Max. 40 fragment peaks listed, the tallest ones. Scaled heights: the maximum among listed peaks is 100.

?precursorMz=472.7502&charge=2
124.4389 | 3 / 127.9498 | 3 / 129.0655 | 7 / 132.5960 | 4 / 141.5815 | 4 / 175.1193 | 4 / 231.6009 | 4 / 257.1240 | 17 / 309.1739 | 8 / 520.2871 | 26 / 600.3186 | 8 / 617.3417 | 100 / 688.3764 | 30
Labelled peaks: y1+ (175.1193); y4+ (520.2871); y5+ (617.3417); y5++ (309.1739); y6+ (688.3764); b2+ (129.0655); b3+ (257.1240); y5-NH3+ (600.3186)
Proposed sequence: GAQAPPTFR (confidence 0.99)
PTMs: none
Molecular formula: C42H65N13O12
Mass error: -1.8 ppm
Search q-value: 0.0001
Organism: Homo sapiens
Observed mass: 943.486 Da

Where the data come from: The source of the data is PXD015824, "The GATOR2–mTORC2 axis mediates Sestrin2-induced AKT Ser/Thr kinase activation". Source species: Homo sapiens. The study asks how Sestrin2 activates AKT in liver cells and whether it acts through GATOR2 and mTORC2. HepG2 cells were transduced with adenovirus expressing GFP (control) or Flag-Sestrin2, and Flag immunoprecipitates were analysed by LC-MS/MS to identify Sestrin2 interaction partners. Recorded for this sample: strain: HepG2; material: cell lysate; extract: anti-Flag pull-down; time: 24 h after adenovirus. For digestion, trypsin was used. Fragmentation by HCD; spectra measured on Orbitrap Fusion.